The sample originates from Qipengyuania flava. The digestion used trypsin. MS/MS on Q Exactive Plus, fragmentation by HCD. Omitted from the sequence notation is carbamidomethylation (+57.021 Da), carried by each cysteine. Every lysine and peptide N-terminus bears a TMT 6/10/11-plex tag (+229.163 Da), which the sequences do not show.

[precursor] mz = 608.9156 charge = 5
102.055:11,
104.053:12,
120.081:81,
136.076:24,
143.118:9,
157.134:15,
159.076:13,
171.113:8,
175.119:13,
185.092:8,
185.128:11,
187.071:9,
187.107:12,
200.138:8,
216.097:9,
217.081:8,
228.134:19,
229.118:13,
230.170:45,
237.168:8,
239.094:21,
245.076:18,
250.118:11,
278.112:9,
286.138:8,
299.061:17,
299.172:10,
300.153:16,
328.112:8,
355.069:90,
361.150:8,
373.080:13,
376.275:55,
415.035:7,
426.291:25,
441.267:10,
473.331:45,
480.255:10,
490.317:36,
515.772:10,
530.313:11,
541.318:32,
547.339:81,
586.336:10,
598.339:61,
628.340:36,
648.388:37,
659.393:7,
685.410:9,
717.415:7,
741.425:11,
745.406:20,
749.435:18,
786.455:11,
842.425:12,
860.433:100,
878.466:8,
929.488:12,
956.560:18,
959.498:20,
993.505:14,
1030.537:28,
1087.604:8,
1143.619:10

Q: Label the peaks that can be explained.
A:
y1+: 376.275
y2+: 490.317
y3+: 547.339
y4+: 648.388
y5+: 749.435
y7+: 993.505
b2+: 426.291
b3+: 541.318
b4+: 598.339
b5+: 745.406
b6+: 860.433
b7+: 959.498
b8+: 1030.537
b9+: 1143.619
y3-NH3+: 530.313
b6-H2O+: 842.425
a5+: 717.415
int(VA-CO): 143.118
int(AL-CO): 157.134
int(TG): 159.076
int(VA): 171.113
int(AL): 185.128
int(DA): 187.071
int(LN-CO): 200.138
int(TN): 216.097
int(DE-CO): 217.081
int(LN): 228.134
int(ID): 229.118
int(DE): 245.076
int(NY-CO): 250.118
int(NY): 278.112
int(DVA): 286.138
int(ALN): 299.172
int(IDA): 300.153
immonium E: 102.055
immonium F: 120.081
immonium Y: 136.076
intact tag: 230.170

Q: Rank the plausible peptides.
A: PVDGFDVALNYTNIDAIDETTGNK
How sure: high
Not ruled out: none close